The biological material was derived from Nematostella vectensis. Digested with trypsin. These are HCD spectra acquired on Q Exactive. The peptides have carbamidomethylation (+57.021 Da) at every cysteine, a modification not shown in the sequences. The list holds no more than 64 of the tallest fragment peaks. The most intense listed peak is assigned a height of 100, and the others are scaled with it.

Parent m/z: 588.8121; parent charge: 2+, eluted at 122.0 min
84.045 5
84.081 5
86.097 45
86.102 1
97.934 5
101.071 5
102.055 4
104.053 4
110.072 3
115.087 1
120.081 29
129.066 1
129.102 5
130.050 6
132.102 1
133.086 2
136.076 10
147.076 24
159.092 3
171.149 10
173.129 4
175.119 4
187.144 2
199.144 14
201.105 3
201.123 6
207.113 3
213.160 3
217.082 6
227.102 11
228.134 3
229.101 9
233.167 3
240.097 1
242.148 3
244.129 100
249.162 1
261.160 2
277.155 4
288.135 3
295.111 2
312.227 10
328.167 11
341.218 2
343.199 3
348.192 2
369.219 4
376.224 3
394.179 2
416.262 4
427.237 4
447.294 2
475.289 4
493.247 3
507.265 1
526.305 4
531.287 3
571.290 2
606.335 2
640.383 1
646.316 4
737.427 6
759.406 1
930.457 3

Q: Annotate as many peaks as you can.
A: 147.076 (y1 +Q) | 244.129 (y2 +P) | 343.199 (y3 +V) | 571.290 (y5 +PM) | 199.144 (b2 +VV) | 312.227 (b3 +I) | 475.289 (b4 +Y) | 606.335 (b5 +M) | 129.066 (y1-H2O) | 130.050 (y1-NH3) | 227.102 (y2-NH3) | 171.149 (a2) | 447.294 (a4) | 201.105 (MP-CO internal) | 213.160 (VI internal) | 229.101 (MP internal) | 249.162 (IY-CO internal) | 277.155 (IY internal) | 295.111 (YM internal) | 328.167 (PMV internal) | 376.224 (VIY internal) | 507.265 (VIYM internal) | 84.045 (imm(Q-NH3)) | 86.097 (imm(L/I)) | 101.071 (imm(Q)) | 104.053 (imm(M)) | 136.076 (imm(Y))

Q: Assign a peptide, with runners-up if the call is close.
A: VVIYMPMVPQ
Posterior probability: 0.99

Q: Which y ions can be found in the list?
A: y1, y2, y3 and y5.

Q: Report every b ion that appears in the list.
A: b2, b3, b4 and b5.

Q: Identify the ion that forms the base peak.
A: The peak at m/z 244.129 is y2: the last 2 residues (PQ), charge 1+.

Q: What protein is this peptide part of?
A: Acyl-CoA synthetase short-chain family member 3, mitochondrial (NEMVEDRAFT_v1g158601, A7RH51), residues 166 to 175.